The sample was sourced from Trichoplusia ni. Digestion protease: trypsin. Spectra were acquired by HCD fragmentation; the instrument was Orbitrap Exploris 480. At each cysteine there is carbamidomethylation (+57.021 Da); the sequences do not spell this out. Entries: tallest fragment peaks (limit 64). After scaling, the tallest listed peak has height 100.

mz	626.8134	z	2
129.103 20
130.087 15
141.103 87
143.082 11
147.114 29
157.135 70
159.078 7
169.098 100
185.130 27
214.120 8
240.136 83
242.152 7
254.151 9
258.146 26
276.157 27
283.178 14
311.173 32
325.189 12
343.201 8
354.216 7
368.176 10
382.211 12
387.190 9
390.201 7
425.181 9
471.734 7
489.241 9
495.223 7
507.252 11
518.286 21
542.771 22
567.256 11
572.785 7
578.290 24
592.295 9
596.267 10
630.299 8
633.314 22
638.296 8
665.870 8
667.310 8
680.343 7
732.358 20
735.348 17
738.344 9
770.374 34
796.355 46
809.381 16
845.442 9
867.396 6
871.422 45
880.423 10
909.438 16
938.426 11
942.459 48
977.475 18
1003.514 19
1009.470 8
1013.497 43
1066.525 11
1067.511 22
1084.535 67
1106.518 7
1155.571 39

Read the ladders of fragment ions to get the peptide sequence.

Neutral precursor mass: 1251.612 Da, from m/z 626.8134 at charge 2+.

y ladder from the C-terminus, baseline water + proton = 19.018:
y1 147.114: +128.096 = K
y2 276.157: +129.043 = E
y4 518.286: +242.129 = a gap that could be E + L/I, or K + N
y5 633.314: +115.028 = D
y6 770.374: +137.060 = H
y7 871.422: +101.048 = T
y8 942.459: +71.037 = A
y9 1013.497: +71.038 = A
y10 1084.535: +71.038 = A
y11 1155.571: +71.036 = A
Interval from the last y ion to the full peptide (MH+): 97.05 = P

From the N-terminus, the b series, with one proton (1.007) as its origin:
b2 169.098: +168.091 = a gap that could be A + P
b3 240.136: +71.038 = A
b4 311.173: +71.037 = A
b5 382.211: +71.038 = A
b(n) 735.348: +353.137 = a gap of unknown composition
b(n) 977.475: +242.127 = a gap that could be E + L/I, or K + N
b(n) 1106.518: +129.043 = E
From: last b ion; to: whole peptide (MH+ - H2O); difference: 128.09 = K

These steps get as far as PAAAATHD{242.127}EK, leaving the gaps open.

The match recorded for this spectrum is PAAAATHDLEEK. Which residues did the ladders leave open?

242.127 Da is LE, whose residues add up to 242.127.
Calculated mass 1251.610 Da; observed 1251.612 Da.

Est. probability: 99%
Fragment assignments: [(129.103, "y1-H2O"), (130.087, "y1-NH3"), (141.103, "a2"), (143.082, "AA internal"), (147.114, "y1"), (169.098, "b2"), (214.120, "AAA internal"), (240.136, "b3"), (258.146, "y2-H2O"), (276.157, "y2"), (283.178, "a4"), (311.173, "b4"), (354.216, "a5"), (368.176, "b8^2"), (382.211, "b5"), (387.190, "y3-H2O"), (425.181, "ATHD internal"), (471.734, "y8^2"), (489.241, "b10^2"), (495.223, "HDLE internal"), (507.252, "y9^2"), (518.286, "y4"), (542.771, "y10^2"), (578.290, "y11^2"), (633.314, "y5"), (735.348, "b8"), (770.374, "y6"), (871.422, "y7"), (942.459, "y8"), (977.475, "b10"), (1013.497, "y9"), (1066.525, "y10-H2O"), (1067.511, "y10-NH3"), (1084.535, "y10"), (1106.518, "b11"), (1155.571, "y11")]